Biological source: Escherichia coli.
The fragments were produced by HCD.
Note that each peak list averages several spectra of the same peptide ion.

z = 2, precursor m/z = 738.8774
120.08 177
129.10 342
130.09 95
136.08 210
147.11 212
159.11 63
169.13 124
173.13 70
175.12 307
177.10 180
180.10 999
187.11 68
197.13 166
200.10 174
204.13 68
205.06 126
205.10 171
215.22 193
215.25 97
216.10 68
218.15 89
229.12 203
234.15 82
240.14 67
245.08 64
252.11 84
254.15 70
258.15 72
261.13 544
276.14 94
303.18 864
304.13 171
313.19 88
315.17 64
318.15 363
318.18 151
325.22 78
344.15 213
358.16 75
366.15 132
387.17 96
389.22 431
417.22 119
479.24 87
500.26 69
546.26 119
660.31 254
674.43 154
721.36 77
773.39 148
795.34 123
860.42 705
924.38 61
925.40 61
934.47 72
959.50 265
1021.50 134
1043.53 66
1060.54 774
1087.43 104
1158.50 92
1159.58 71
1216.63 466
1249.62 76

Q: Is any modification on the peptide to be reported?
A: Yes, the peptide has oxidation on M2.

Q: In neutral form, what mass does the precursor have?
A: Subtract 1.00728 from the m/z and multiply the result by 2: 1475.740 Da.

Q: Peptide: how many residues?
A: Residues: 14.

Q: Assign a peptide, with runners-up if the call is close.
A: LM(ox)GVTVSINGADQR (confidence 99%)

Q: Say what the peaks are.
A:
  303.18 y2
  1060.54 y10
  860.42 y8
  261.13 b2
  1216.63 y12
  389.22 a4
  318.15 b3
  175.12 y1
  959.50 y9
  660.31 y6
  304.13 internal-M(ox)GV
  197.13 b2-CH4SO
  773.39 y7
  205.06 internal-M(ox)G
  546.26 y5
  417.22 b4
  258.15 internal-GVT
  254.15 b3-CH4SO
  500.26 b5-H2O
  187.11 internal-VS
  240.14 internal-GVT-H2O
  315.17 internal-SIN
  159.11 internal-VS-CO

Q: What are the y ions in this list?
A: y1, y2, y5, y6, y7, y8, y9, y10 and y12.

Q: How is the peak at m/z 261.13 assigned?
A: The ion b2 accounts for m/z 261.13: the first 2 residues (LM), charge 1+.

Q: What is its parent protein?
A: Uncharacterized lipoprotein YajG (yajG, P0ADA5), residues 40 to 53.

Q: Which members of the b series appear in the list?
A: b2, b3 and b4.